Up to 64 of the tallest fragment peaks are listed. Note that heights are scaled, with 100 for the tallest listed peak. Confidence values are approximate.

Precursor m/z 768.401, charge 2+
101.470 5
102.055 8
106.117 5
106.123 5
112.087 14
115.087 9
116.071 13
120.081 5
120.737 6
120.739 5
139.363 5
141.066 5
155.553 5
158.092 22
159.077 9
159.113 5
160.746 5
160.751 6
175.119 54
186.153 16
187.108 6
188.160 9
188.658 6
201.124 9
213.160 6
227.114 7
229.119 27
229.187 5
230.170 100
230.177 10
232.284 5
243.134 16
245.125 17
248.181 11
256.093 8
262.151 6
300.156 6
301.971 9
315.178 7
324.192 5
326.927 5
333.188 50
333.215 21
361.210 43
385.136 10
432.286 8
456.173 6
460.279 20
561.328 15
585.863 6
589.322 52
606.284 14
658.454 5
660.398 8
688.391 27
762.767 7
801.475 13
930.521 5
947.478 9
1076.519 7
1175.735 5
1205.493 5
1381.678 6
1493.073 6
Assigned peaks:
| m/z | ion |
|---|---|
| 175.119 | y1 +R |
| 262.151 | y2 +S |
| 333.188 | y3 +A |
| 606.284 | y6 +GTD |
| 947.478 | y9 +VLE |
| 1076.519 | y10 +E |
| 361.210 | b1 +[+229.1629]-M |
| 460.279 | b2 +V |
| 589.322 | b3 +E |
| 688.391 | b4 +V |
| 801.475 | b5 +L |
| 930.521 | b6 +E |
| 158.092 | y1-NH3 |
| 245.125 | y2-NH3 |
| 315.178 | y3-H2O |
| 333.215 | a1 |
| 432.286 | a2 |
| 561.328 | a3 |
| 660.398 | a4 |
| 141.066 | int GT-H2O |
| 159.077 | int GT |
| 201.124 | int VE-CO |
| 213.160 | int VL |
| 229.119 | int VE |
| 243.134 | int LE |
| 300.156 | int LEG |
| 102.055 | Imm-E |
| 112.087 | Imm-R-NH3 |
| 230.170 | whole tag |
Plausible peptides:
* [+229.1629]-MVEVLEGTDASR (very high)
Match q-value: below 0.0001 | From protein: DNA polymerase alpha catalytic subunit (PolA1, P26019) | Organism: Drosophila melanogaster | Order not fixed by the main ion series: G7-D9

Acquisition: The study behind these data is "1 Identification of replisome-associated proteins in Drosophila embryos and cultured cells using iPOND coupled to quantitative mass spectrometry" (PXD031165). Sample origin: Drosophila melanogaster. Protease for the digest: trypsin. Ions fragmented via HCD.